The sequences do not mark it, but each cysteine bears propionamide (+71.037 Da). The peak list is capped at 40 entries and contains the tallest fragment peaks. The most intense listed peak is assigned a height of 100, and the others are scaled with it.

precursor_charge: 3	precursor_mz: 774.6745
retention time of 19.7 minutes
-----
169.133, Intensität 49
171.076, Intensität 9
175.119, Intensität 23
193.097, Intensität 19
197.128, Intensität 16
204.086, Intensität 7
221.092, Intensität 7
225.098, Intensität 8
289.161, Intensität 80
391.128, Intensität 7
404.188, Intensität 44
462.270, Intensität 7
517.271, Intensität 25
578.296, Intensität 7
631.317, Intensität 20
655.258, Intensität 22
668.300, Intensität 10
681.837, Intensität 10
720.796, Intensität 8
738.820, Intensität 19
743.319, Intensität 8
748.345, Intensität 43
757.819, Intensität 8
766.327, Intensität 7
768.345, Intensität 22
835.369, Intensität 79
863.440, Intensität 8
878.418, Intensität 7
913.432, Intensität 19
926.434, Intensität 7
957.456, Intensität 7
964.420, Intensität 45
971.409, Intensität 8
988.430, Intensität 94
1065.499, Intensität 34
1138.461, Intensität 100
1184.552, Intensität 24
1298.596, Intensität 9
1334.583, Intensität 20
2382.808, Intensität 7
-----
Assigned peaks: 175.119 y1 +R; 289.161 y3 +GG; 404.188 y4 +N[+0.9840]; 517.271 y5 +L; 748.345 y7 +GC; 835.369 y8 +S; 964.420 y9 +E; 1138.461 y10 +C; 1334.583 y12 +PV; 221.092 b2 +GY; 988.430 b9; 1184.552 b11 +PV; 971.409 b9-17; 193.097 a2; 169.133 internal-PV-28; 197.128 internal-PV; 391.128 internal-CES
Best candidate: GYIGTHCGQPVCESGCLN[+0.9840]GGR
Estimated confidence: 99%
Chemical formula: C94H148N30O33S3 | Mass error: +1.3 ppm | Intensity explained: 72% | Bonds covered: 10 of 20 | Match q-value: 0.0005 | Taxon: Homo sapiens | Residues whose order the peaks leave open: G1-Y2, I3-Q9, P10-V11, G15-C16

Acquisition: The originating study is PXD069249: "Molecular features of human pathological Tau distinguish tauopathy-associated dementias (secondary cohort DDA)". Species sampled: Homo sapiens. The sample: material: brain tissue, Brodmann area 39; extract: sarkosyl-insoluble fraction; clinical group: progressive supranuclear palsy. Protein digestion was performed with trypsin. Spectra from Q Exactive HF, fragmentation method HCD.